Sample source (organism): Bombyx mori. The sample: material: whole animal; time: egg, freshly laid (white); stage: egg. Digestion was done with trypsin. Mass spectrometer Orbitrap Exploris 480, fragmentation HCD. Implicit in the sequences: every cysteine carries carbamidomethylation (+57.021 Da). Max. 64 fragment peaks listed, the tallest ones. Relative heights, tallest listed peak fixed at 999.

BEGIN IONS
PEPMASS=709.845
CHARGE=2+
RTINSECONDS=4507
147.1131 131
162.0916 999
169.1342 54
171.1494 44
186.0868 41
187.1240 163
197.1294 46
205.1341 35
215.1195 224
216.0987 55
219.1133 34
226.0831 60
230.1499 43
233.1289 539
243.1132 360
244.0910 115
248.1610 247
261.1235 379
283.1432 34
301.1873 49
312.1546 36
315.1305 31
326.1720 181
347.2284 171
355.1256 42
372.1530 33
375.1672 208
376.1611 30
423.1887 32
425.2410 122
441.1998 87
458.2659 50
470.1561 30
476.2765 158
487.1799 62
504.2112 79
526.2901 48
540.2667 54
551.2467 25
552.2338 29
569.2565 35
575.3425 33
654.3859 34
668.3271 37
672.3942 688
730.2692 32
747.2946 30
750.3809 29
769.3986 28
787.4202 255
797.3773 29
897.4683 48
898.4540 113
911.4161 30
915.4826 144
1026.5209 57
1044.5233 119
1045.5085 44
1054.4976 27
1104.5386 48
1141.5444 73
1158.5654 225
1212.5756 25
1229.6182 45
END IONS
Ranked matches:
* (ac)-FANEQDPVEVTK (0.80)
Neutral mass: 1417.675 Da
Labelled peaks: y1 = 147.1131; y2 = 248.1610; y3 = 347.2284; y4 = 476.2765; y5 = 575.3425; y6 = 672.3942; y7 = 787.4202; y8 = 915.4826; y9 = 1044.5233; y10 = 1158.5654; b2 = 261.1235; b3 = 375.1672; b4 = 504.2112; b6 = 747.2946; y2-H2O = 230.1499; y4-H2O = 458.2659; y6-H2O = 654.3859; y8-H2O = 897.4683; y8-NH3 = 898.4540; y9-H2O = 1026.5209; y10-NH3 = 1141.5444; y11-NH3 = 1212.5756; b2-H2O = 243.1132; b4-NH3 = 487.1799; b6-NH3 = 730.2692; a1 = 162.0916; a2 = 233.1289; int. PV-CO = 169.1342; int. AN = 186.0868; int. PV = 197.1294; int. NE-CO = 216.0987; int. NE-H2O = 226.0831; int. NE = 244.0910; int. DPV = 312.1546; int. ANE = 315.1305; int. PVE = 326.1720; int. NEQ = 372.1530; int. PVEV = 425.2410; int. DPVE = 441.1998; int. PVEVT = 526.2901